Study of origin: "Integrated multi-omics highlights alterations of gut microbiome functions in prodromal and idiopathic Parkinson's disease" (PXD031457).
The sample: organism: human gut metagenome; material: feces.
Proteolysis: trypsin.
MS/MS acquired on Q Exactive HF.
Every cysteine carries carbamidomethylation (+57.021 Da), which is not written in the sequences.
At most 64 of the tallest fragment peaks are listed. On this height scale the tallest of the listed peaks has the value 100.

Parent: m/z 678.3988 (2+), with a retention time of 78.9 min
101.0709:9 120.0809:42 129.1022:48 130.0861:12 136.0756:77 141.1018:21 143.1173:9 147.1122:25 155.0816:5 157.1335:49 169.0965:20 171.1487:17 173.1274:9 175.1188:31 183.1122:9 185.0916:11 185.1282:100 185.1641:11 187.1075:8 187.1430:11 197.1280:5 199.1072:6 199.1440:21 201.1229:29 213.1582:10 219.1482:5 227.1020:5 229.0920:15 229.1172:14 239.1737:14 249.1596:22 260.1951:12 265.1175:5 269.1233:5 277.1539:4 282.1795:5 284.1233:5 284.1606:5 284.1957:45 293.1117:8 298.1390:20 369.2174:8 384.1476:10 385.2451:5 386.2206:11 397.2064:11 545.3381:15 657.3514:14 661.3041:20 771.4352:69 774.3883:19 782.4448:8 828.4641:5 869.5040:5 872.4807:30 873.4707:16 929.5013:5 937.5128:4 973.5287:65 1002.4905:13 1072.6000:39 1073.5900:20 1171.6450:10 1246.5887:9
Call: ALVVTTPEVSAIR (prob. 98%)
Elemental formula: C60H106N16O19
Intensity explained: 42%
Backbone bonds with an ion: 7 of 12
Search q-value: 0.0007
Measured neutral mass: 1354.783 Da
What each peak is: 175.12 [y1] | 545.34 [y5] | 771.44 [y7] | 386.22 [y7^2] | 872.48 [y8] | 973.53 [y9] | 1072.60 [y10] | 185.13 [b2] | 284.20 [b3] | 657.35 [y6-NH3] | 157.13 [a2] | 873.47 [y8 isotope] | 1073.59 [y10 isotope]